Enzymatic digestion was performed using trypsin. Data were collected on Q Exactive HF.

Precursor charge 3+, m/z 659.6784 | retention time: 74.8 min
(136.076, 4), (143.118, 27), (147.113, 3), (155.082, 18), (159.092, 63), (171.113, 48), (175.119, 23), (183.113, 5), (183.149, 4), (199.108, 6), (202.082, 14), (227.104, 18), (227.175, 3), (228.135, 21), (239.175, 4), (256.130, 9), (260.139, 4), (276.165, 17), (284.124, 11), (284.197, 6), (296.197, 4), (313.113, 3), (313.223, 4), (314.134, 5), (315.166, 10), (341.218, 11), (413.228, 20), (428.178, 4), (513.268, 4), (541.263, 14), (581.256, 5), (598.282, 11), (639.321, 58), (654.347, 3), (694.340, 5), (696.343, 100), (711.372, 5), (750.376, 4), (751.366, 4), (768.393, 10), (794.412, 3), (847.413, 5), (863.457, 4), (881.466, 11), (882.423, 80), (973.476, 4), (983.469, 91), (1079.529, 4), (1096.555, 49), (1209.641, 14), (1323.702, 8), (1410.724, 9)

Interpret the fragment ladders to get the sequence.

For precursor m/z 659.6784 and charge 3+: neutral mass 1976.013 Da.

y ions: C-terminus first, starting mass water plus a proton (19.018):
y1 175.119: +156.101 = R
y2 276.165: +101.046 = T
y3 413.228: +137.063 = H
y5 639.321: +226.093 = perhaps E + P (order unknown)
y6 696.343: +57.022 = G
y7 882.423: +186.080 = W
y8 983.469: +101.046 = T
y9 1096.555: +113.086 = L/I
y10 1209.641: +113.086 = L/I
y12 1410.724: +201.083 = perhaps N + S (order unknown)
Spacing between the final y ion and MH+: 566.30 = an unassigned stretch

Reading from the N-terminal end, the b series starts at a proton (1.007):
b2 171.113: +170.106 = perhaps A + V, or G + L/I (order unknown)
b3 284.197: +113.084 = L/I
b4 341.218: +57.021 = G
b 654.347: +313.129 = an unassigned stretch
b 768.393: +114.046 = N
b 881.466: +113.073 = L/I

Between the cleavages of b 341.218 and y 1410.724, by the precursor mass: 226.09 = perhaps E + P (order unknown)
Between the cleavages of b 654.347 and y 1410.724, by the precursor mass: 87.04 = S

That gives [170.106]LG[226.09]SNLLTWG[226.093]HTR; these steps do not settle the rest. L stands for leucine or isoleucine, which have the same mass.

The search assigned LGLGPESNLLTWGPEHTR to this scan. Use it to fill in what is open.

170.106: LG, 170.106 by calculation
226.09: PE, 226.095 by calculation
226.093: PE, 226.095 by calculation
The peptide's calculated mass is 1976.012 Da.

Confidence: 99%
Matched peaks: 143.118: a2; 155.082: int(GP); 159.092: Imm-W; 171.113: b2; 175.119: y1; 199.108: int(PE-CO); 202.082: int(SN); 227.104: int(PE); 227.175: int(LL); 228.135: int(NL); 276.165: y2; 284.124: int(GPE); 284.197: b3; 313.223: a4; 314.134: int(PES); 315.166: int(SNL); 341.218: b4; 413.228: y3; 428.178: int(PESN); 541.263: int(PESNL); 639.321: y5; 654.347: b7; 696.343: y6; 750.376: b8-H2O; 751.366: b8-NH3; 768.393: b8; 847.413: y15++; 863.457: b9-H2O; 881.466: b9; 882.423: y7; 983.469: y8; 1079.529: y9-NH3; 1096.555: y9; 1209.641: y10; 1410.724: y12